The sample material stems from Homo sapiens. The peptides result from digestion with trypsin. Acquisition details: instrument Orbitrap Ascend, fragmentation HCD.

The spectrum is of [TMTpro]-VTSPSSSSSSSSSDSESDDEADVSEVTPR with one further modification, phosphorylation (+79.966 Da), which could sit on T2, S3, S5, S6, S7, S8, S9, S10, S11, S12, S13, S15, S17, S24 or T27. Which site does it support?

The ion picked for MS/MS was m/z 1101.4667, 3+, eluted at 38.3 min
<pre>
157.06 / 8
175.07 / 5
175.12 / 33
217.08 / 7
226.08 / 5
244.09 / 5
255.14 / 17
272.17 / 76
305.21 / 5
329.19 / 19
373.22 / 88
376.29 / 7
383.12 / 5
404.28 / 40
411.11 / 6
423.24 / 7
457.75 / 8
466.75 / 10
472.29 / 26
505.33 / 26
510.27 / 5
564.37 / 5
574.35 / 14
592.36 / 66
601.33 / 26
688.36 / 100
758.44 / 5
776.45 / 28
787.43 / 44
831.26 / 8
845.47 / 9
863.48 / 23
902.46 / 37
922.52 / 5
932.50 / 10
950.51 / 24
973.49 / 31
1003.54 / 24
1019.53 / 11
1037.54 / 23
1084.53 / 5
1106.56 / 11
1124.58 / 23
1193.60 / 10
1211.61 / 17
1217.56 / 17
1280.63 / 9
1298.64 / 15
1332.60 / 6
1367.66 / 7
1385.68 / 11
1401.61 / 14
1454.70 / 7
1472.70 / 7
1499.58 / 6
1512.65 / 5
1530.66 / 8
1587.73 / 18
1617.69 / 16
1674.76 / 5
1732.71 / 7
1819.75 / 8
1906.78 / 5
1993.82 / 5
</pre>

Ion(s) y(13) at 1499.58 and b(15) at 1674.76: match for S17, no match for S15. Take b(13) at 1472.70, y(13) at 1499.58 and b(14) at 1587.73: this evidence fits S17 and not S13. ion(s): b(12) at 1385.68, b(13) at 1472.70 and b(14) at 1587.73 | fits: S17 | does not fit: S12. [TMTpro]-VTSPSSSSSSSSSDSES[Phospho]DDEADVSEVTPR, with S17 as the site.

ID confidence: very strong
What each peak is: 157.06: int(SS-H2O) | 175.07: int(SS) | 175.12: y(1) | 217.08: int(SE) | 255.14: y(2)-NH3 | 272.17: y(2) | 305.21: intact tag | 373.22: y(3) | 376.29: a(1) | 404.28: b(1) | 472.29: y(4) | 505.33: b(2) | 564.37: a(3) | 574.35: b(3)-H2O | 592.36: b(3) | 601.33: y(5) | 688.36: y(6) | 758.44: b(5)-H2O | 776.45: b(5) | 787.43: y(7) | 845.47: b(6)-H2O | 863.48: b(6) | 902.46: y(8) | 922.52: a(7) | 932.50: b(7)-H2O | 950.51: b(7) | 973.49: y(9) | 1019.53: b(8)-H2O | 1037.54: b(8) | 1084.53: y(10)-H2O | 1106.56: b(9)-H2O | 1124.58: b(9) | 1193.60: b(10)-H2O | 1211.61: b(10) | 1217.56: y(11) | 1280.63: b(11)-H2O | 1298.64: b(11) | 1332.60: y(12) | 1367.66: b(12)-H2O | 1385.68: b(12) | 1401.61: y(13)-H3PO4 | 1454.70: b(13)-H2O | 1472.70: b(13) | 1499.58: y(13) | 1530.66: y(14)-H3PO4 | 1587.73: b(14) | 1617.69: y(15)-H3PO4 | 1674.76: b(15) | 1732.71: y(16)-H3PO4 | 1819.75: y(17)-H3PO4 | 1906.78: y(18)-H3PO4 | 1993.82: y(19)-H3PO4